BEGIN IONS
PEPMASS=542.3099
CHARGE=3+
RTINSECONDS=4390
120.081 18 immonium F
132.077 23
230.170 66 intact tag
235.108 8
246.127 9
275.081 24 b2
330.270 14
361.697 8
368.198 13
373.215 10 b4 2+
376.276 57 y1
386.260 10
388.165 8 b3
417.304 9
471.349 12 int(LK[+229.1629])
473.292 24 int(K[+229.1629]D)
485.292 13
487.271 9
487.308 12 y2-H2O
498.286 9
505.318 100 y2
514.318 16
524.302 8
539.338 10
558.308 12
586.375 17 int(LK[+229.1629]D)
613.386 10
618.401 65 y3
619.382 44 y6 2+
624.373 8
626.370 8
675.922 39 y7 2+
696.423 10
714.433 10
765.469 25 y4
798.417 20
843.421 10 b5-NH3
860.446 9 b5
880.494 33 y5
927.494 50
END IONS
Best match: NC[+57.0215]LK[+229.1629]DFIEK[+229.1629]
ID confidence: firm
Modifications: carbamidomethylation on C2, a TMT 6/10/11-plex tag on K4 and a TMT 6/10/11-plex tag on K9
Molecular formula: C67[13C]8H123N15[15N]2O20S
Calculated mass: 1623.9060 Da
Bond coverage: 7 of 8
From protein: Complement factor B (CFB, A0ABI7YSR0)
Residues: 291-299
Neutral mass: 1623.908 Da
Order not shown by the fragments: N1-C2

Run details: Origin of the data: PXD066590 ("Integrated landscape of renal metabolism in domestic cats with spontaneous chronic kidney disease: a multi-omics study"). The analysed material came from Felis catus. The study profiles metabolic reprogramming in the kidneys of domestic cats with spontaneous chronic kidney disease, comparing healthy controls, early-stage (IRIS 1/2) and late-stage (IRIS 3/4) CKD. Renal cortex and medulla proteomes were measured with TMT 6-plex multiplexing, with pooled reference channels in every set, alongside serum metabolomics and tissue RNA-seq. Recorded for this sample: material: kidney medulla. Protease for the digest: trypsin. Tandem mass spectra were obtained on Orbitrap Fusion Lumos.